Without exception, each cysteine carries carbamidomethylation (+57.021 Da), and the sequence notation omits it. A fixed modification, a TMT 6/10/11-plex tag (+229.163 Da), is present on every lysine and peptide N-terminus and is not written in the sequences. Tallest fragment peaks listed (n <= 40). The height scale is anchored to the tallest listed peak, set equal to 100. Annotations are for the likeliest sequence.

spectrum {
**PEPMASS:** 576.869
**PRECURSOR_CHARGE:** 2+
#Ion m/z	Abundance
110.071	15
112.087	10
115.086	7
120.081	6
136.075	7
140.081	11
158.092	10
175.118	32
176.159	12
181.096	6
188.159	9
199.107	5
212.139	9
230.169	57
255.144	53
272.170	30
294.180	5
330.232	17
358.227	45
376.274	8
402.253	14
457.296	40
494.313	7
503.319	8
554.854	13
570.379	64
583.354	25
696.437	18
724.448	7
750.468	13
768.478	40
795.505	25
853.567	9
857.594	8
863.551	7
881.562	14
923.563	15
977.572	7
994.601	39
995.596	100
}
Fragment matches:
175.118: y1 +R
272.170: y2 +P
583.354: y5 +PTI
696.437: y6 +L
795.505: y7 +V
358.227: b1 +Q
457.296: b2 +V
570.379: b3 +L
768.478: b5 +PT
881.562: b6 +I
158.092: y1-17
255.144: y2-17
750.468: b5-18
863.551: b6-18
330.232: a1
853.567: a6
181.096: int PT-18
199.107: int PT
112.087: imm R-17
230.169: tag ion
Plausible peptides:
1. QVLPTIPR - near certain, 99%
Mods: only the fixed ones
Chemical formula: C50[13C]4H94N13[15N]O13
Calculated monoisotopic mass: 1151.7229 Da
Intensity explained: 63%
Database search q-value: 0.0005
Source protein: Coatomer subunit beta' (NEMVEDRAFT_v1g239070, A7RL77)
Residues: 607-614
Organism: Nematostella vectensis
Observed mass: 1151.723 Da
Stretches of unproven order: P4-T5

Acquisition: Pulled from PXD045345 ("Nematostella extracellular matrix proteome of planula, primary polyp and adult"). This one is from Nematostella vectensis. Conditions of this sample: material: decellularized mesoglea (extracellular matrix). The protease used was trypsin. The measurements were made on Q Exactive.